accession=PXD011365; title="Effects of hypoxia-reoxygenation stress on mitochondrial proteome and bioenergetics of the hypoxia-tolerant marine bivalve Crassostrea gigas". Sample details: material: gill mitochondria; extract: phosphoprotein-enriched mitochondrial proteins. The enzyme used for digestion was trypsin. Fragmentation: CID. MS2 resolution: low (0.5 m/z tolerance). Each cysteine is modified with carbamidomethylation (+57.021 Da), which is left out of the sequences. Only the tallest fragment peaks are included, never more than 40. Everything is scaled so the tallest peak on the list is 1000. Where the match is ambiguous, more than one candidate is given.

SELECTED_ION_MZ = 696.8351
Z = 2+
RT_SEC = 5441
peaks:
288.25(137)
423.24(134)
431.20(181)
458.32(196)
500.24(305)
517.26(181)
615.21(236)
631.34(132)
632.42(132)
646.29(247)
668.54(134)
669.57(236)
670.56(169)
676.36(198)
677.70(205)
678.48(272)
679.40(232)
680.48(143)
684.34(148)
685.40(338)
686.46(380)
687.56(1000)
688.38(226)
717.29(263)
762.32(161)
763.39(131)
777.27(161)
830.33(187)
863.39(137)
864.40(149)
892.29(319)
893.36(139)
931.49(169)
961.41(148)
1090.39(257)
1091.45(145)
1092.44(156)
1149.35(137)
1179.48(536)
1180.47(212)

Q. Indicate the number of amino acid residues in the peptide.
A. Number of residues: 13.

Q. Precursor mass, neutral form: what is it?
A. Mass (neutral) 1391.656 Da, computed as (m/z − 1.00728) × 2.

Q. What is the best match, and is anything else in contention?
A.
1. NVSDFLAESDAPK [very strong]

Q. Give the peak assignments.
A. y5 517.26; y6 646.29; y7 717.29; y8 830.33; y10 1092.44; y11 1179.48; b6 676.36; b11 1149.35; y5-17 500.24; precursor-18^2 687.56; y11+i 1180.47

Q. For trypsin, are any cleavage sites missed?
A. Missed cleavages: none.

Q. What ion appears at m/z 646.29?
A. The ion at m/z 646.29 is y6, corresponding to the last 6 residues (ESDAPK), charge 1+.